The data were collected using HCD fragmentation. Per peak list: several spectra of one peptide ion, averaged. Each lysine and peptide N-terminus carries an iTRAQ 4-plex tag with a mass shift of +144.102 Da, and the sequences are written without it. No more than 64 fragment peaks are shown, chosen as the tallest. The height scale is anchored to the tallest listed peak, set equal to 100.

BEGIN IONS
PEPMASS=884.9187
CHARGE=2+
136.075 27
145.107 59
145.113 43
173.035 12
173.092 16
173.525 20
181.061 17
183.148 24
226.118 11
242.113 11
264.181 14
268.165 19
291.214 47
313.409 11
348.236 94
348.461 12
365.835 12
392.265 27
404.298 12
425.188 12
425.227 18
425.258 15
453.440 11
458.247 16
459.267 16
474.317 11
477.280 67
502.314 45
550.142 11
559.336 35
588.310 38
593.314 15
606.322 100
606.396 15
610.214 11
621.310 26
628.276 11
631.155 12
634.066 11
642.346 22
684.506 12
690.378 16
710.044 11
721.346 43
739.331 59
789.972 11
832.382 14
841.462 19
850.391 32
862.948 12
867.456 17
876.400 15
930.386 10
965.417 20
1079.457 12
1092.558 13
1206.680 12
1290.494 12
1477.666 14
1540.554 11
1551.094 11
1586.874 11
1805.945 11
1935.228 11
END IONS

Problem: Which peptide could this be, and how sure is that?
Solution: FPLGMNDEDEEGK, 99%

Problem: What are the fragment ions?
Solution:
606.322 → y4
348.236 → y2
477.280 → y3
145.107 → intact tag
739.331 → y12^2+
291.214 → y1
502.314 → b3
721.346 → y5
588.310 → y4-H2O
559.336 → b4
850.391 → y6
965.417 → y7
268.165 → PLG internal
459.267 → y3-H2O
690.378 → b5
876.400 → precursor-NH3^2+
264.181 → a1
832.382 → y6-H2O
1477.666 → y12
1079.457 → y8
628.276 → PLGMND internal
474.317 → a3

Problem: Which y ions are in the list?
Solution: y1, y2, y3, y4, y5, y6, y7, y8 and y12.

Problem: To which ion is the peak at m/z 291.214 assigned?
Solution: Ion: y1. m/z: 291.214. Corresponds to the last residue (K), charge 1+.

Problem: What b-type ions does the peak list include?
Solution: b3, b4 and b5.